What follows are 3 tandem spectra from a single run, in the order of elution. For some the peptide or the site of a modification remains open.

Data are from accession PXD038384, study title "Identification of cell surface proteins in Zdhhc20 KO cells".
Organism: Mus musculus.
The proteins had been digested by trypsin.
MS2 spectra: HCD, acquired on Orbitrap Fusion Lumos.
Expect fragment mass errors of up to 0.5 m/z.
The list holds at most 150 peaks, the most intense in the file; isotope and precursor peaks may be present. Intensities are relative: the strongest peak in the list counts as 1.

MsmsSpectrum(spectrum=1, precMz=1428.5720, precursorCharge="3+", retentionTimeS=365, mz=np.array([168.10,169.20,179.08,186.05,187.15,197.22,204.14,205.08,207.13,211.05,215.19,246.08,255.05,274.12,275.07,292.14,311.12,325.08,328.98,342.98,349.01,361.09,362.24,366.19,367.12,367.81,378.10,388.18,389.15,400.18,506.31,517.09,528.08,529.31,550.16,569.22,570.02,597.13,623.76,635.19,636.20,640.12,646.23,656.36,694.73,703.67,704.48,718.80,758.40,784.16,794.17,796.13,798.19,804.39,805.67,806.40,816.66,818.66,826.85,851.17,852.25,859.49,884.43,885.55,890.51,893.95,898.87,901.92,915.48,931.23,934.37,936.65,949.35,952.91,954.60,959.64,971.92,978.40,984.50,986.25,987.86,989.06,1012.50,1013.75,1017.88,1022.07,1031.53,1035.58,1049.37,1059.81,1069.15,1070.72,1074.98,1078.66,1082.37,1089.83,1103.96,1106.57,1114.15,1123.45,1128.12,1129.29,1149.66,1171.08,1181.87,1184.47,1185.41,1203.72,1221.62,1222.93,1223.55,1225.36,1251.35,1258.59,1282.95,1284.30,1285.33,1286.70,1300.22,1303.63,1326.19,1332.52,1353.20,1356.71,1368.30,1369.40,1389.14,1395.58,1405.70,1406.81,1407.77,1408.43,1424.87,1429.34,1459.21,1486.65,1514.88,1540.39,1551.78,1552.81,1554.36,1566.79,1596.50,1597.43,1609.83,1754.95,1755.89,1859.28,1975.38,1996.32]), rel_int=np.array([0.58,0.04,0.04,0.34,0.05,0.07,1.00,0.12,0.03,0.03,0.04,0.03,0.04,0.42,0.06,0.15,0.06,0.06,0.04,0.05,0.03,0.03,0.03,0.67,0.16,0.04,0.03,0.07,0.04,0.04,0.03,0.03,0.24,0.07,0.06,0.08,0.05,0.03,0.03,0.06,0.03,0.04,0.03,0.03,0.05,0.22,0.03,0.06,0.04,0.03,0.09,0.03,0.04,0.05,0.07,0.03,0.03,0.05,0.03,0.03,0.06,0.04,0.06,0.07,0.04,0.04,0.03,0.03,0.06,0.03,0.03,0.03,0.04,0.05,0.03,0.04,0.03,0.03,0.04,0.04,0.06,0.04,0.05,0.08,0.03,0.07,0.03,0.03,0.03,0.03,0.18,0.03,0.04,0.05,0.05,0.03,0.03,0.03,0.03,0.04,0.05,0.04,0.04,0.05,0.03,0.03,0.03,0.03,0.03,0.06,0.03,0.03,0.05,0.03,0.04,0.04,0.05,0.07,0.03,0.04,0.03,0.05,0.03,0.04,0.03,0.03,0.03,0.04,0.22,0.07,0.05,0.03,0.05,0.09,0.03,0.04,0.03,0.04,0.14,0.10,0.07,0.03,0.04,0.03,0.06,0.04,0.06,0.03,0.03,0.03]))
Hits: none found

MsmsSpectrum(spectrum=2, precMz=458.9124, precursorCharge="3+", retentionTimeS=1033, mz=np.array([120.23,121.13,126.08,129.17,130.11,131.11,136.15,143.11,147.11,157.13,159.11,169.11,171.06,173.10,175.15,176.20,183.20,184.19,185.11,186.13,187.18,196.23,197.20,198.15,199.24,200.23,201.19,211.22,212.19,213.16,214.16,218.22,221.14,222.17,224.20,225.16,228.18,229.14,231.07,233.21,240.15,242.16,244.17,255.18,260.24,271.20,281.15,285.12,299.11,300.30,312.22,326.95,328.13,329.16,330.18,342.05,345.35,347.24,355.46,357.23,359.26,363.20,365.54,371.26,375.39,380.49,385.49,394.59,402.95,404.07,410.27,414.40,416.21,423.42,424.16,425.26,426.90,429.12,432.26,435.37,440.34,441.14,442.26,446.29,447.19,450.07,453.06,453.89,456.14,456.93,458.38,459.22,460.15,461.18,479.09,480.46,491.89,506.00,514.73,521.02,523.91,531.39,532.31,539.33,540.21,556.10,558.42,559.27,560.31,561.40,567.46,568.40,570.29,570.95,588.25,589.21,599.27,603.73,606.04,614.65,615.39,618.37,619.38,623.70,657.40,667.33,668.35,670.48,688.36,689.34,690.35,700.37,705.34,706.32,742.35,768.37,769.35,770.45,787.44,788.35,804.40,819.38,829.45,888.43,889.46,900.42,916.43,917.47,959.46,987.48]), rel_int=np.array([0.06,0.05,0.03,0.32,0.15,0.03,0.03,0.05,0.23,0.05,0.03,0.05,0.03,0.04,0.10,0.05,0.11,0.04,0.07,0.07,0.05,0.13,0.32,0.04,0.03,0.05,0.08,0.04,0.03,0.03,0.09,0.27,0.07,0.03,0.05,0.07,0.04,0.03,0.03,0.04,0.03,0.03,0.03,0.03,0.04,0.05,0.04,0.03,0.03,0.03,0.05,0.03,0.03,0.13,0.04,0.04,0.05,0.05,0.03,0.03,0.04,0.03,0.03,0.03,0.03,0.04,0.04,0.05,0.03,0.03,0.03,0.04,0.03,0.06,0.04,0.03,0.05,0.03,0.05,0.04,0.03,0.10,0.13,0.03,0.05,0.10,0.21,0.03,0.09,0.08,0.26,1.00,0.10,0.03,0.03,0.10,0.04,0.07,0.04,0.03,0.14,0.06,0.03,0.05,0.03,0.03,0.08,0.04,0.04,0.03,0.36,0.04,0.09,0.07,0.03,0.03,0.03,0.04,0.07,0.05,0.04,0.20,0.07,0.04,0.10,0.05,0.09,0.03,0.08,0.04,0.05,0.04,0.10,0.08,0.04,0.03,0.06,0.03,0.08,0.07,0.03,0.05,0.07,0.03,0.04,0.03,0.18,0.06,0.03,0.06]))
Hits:
  QISSLRDEVEAK: 0.99
Intensity explained: 20%
What each peak is:
mz,ion
129.17,y1-H2O
147.11,y1
214.16,a2
218.22,y2
242.16,b2
329.16,b3
347.24,y3
416.21,b4
446.29,y4
453.06,p-H2O+++
480.46,y8++
523.91,y9++
567.46,y10++
690.35,y6
959.46,y8

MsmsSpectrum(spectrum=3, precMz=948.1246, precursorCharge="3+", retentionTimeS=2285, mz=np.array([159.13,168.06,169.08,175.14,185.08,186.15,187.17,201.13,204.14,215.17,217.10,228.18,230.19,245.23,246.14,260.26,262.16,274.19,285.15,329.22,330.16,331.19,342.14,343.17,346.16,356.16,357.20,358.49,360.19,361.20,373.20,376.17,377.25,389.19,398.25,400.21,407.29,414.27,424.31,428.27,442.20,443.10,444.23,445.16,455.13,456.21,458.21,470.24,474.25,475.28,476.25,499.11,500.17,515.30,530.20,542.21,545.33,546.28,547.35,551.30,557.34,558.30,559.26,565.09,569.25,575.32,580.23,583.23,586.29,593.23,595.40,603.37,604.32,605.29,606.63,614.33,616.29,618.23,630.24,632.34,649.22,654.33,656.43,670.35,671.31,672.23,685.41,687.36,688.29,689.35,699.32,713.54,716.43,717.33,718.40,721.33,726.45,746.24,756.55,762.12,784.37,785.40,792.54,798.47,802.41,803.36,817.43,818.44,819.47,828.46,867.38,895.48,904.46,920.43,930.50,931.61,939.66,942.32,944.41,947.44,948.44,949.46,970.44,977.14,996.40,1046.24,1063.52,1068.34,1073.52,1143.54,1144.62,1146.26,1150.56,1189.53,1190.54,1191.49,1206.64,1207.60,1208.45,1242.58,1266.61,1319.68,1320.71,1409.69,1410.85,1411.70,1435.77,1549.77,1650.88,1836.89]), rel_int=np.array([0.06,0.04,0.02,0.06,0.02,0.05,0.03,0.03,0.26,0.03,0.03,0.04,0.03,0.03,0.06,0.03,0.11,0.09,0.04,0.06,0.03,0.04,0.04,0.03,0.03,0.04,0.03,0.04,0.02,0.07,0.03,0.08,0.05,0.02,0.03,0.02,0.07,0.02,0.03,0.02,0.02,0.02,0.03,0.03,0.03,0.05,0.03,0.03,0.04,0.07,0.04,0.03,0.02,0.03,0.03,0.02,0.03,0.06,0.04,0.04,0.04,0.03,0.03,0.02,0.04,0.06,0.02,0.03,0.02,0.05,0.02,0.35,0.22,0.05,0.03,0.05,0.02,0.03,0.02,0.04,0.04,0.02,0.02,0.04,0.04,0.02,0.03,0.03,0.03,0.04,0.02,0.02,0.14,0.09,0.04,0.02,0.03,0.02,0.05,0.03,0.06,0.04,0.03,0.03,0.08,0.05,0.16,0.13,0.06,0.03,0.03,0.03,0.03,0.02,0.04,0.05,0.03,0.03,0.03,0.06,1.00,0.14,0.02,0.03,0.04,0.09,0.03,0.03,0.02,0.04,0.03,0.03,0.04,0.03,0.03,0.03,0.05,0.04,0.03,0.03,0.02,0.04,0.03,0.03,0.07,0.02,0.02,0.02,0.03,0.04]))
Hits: no reliable match